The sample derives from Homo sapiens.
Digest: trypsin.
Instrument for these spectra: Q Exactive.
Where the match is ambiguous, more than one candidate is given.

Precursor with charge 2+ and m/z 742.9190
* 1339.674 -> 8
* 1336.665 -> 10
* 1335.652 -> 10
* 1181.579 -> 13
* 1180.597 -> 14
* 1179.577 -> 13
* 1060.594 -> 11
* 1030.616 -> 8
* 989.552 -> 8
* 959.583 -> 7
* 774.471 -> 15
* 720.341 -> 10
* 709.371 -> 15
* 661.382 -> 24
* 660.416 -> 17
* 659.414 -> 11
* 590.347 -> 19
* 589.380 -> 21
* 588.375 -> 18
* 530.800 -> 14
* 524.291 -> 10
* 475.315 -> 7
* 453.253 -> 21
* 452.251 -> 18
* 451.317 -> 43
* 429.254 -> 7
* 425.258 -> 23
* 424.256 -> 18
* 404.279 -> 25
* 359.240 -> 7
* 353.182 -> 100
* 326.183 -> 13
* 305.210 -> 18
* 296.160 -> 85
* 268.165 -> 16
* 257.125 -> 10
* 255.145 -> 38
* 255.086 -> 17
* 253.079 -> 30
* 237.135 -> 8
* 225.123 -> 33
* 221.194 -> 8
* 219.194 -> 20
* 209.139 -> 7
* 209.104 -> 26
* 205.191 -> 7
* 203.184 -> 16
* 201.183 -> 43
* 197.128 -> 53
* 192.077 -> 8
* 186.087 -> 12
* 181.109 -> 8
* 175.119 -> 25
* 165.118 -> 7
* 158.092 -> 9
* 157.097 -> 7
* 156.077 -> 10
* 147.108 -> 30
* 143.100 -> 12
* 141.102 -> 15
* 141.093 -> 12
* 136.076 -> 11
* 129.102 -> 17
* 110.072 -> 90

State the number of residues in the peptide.
12 residues.

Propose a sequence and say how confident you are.
[iTRAQ8plex]-VADALTNAVAHV - 99%

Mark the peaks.
255.145  y2
326.183  y3
425.258  y4
404.279  b1
475.315  b2
590.347  b3
661.382  b4
774.471  b5
989.552  b7
1060.594  b8
237.135  y2-H2O
110.072  Imm-H
305.210  tag ion